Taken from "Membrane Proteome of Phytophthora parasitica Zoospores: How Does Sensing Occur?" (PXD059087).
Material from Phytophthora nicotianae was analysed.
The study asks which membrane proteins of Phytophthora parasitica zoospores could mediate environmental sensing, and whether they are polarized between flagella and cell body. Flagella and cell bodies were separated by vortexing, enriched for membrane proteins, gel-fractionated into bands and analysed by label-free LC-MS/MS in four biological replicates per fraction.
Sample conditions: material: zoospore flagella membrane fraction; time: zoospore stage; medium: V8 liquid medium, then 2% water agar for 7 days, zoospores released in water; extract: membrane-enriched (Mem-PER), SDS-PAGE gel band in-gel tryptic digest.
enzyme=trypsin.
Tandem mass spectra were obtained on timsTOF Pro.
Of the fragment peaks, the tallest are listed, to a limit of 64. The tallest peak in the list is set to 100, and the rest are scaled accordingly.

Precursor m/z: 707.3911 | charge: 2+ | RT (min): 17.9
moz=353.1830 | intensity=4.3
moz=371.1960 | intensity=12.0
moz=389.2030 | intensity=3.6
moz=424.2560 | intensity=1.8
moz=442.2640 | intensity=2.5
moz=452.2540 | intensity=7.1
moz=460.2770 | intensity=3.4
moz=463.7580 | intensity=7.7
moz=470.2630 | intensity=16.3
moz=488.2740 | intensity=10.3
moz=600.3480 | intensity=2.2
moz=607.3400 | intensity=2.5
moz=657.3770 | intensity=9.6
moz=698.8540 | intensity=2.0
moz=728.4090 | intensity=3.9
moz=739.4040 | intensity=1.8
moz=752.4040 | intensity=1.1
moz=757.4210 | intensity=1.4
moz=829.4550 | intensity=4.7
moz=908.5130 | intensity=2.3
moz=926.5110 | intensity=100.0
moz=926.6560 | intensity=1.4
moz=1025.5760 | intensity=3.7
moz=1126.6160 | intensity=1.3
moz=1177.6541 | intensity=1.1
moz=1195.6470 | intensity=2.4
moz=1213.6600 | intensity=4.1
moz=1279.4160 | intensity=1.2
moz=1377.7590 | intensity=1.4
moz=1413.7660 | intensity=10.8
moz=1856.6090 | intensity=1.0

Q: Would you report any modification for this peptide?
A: No modification to report.

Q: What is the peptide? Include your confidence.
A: {"TVSTVPTAGPASGIR": "firm"}

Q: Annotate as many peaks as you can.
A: 600.3480 (y6); 657.3770 (y7); 728.4090 (y8); 829.4550 (y9); 926.5110 (y10); 463.7580 (y10(2+)); 1025.5760 (y11); 1126.6160 (y12); 1213.6600 (y13); 607.3400 (y13(2+)); 389.2030 (b4); 488.2740 (b5); 757.4210 (b8); 908.5130 (y10-H2O); 1195.6470 (y13-H2O); 371.1960 (b4-H2O); 470.2630 (b5-H2O); 739.4040 (b8-H2O); 460.2770 (a5)

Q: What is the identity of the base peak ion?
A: At m/z 926.5110 the ion is y10, which denotes the last 10 residues (PTAGPASGIR), charge 1+.

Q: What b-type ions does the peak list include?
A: b4, b5 and b8.

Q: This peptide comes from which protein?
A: AP-2 complex subunit alpha (AM588_10003285, W2JM12), residues 434 to 448; the same sequence is also encoded elsewhere (other genes: 1).

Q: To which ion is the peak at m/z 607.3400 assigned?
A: mz=607.3400; ion=y13(2+); description=the last 13 residues (STVPTAGPASGIR), charge 2+